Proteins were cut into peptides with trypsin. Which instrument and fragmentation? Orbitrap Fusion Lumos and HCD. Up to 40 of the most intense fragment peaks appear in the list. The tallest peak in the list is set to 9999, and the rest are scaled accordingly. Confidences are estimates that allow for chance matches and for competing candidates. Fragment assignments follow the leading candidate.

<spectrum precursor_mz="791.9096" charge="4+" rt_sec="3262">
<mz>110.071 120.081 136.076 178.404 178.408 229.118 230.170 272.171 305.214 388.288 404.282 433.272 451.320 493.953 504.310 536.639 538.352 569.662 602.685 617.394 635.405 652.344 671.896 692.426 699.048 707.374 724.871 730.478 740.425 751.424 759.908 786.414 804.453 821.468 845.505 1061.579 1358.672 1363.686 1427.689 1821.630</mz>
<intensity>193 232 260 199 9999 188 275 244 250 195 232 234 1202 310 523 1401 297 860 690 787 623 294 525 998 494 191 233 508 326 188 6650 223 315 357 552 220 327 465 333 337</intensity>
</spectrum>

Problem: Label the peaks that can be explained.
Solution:
451.320,y1
538.352,y2
635.405,y3
692.426,y4
821.468,y5
759.908,y11²⁺
433.272,b1
504.310,b2
617.394,b3
730.478,b4
845.505,b5
1061.579,b7
229.118,internal LD
305.214,cleaved tag

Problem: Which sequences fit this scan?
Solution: [TMTpro]-QALLDSEGNADIDQVDNLQEGPSK[TMTpro] - 99%

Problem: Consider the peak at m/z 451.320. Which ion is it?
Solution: The peak at m/z 451.320 is the ion y1, which here means the last residue (K), charge 1+.

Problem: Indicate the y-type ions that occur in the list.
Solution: y1, y2, y3, y4, y5 and y11.

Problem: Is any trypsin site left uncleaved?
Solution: Zero.

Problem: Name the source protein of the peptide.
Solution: Zinc finger protein 148 (ZNF148, Q9UQR1), residues 433 to 456.